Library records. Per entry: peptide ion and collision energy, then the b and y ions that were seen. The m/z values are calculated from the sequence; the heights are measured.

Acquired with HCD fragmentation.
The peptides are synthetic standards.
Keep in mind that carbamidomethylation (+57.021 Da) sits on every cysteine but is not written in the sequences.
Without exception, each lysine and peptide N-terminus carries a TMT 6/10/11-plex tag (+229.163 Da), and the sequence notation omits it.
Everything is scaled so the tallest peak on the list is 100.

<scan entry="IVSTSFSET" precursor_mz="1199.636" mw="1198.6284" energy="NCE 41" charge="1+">
<mass>120.066 343.254 442.323 529.355 630.402 717.434 864.503</mass>
<h>1.0 100.0 42.0 31.0 15.0 8.0 2.0</h>
<ion>"y1" "b1" "b2" "b3" "b4" "b5" "b6"</ion>
</scan>

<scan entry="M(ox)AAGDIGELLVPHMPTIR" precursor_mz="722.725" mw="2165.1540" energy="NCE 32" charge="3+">
<mass>175.119 377.705 426.231 448.243 475.766 486.303 519.280 588.850 617.344 691.328 754.403 775.416 804.412 851.456 861.434 950.524 990.476 1063.608 1103.560 1216.645 1315.713</mass>
<h>5.0 9.0 36.0 2.0 5.0 11.0 2.0 1.0 10.0 12.0 7.0 2.0 14.0 100.0 8.0 15.0 43.0 7.0 17.0 10.0 7.0</h>
<ion>"y1" "y6^2" "y7^2" "b2" "y8^2" "y4" "b3" "y10^2" "y5" "b5" "y6" "b13^2" "b6" "y7" "b7" "y8" "b8" "y9" "b9" "b10" "b11"</ion>
</scan>

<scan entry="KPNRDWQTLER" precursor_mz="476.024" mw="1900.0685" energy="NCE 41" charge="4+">
<mass>175.119 294.218 304.162 318.880 342.744 357.222 399.766 417.246 419.249 461.935 477.816 495.617 518.293 533.312 535.330 576.326 587.428 609.305 628.369 646.352 657.831 692.398 742.922 832.431 947.458</mass>
<h>100.0 32.0 14.0 5.0 1.0 30.0 14.0 21.0 6.0 16.0 2.0 10.0 44.0 3.0 8.0 11.0 8.0 2.0 12.0 19.0 28.0 7.0 5.0 26.0 11.0</h>
<ion>"y1" "b1^2" "y2" "b4^3" "b2^2" "b5^3" "b3^2" "y3" "b6^3" "b7^3" "b4^2" "b8^3" "y4" "b9^3" "b5^2" "b10^3" "b1" "y9^2" "b6^2" "y5" "y10^2" "b7^2" "b8^2" "y6" "y7"</ion>
</scan>

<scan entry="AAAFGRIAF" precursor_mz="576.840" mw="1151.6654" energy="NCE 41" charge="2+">
<mass>166.086 237.123 301.207 350.207 372.244 402.240 443.282 458.782 494.301 506.309 563.330 590.350 647.371 710.398 781.436 803.473 852.473</mass>
<h>25.6 14.4 33.3 1.1 38.9 63.3 100.0 7.8 6.7 4.4 13.3 62.2 38.9 12.2 15.6 3.3 32.2</h>
<ion>"y1" "y2" "b1" "y3" "b2" "b6^2" "b3" "b7^2" "b8^2" "y4" "y5" "b4" "b5" "y6" "y7" "b6" "y8"</ion>
</scan>

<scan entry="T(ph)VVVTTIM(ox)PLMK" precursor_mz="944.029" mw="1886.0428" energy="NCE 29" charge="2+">
<mass>376.276 411.184 507.316 510.253 609.321 708.389 717.453 864.488 977.573 1023.569 1078.620 1170.604 1179.668 1278.736 1377.805 1476.873</mass>
<h>68.0 63.0 21.0 24.0 76.0 61.0 100.0 39.0 14.0 14.0 31.0 19.0 36.0 22.0 18.0 34.0</h>
<ion>"y1" "b1" "y2" "b2" "b3" "b4" "y4" "y5" "y6" "b7" "y7" "b8" "y8" "y9" "y10" "y11"</ion>
</scan>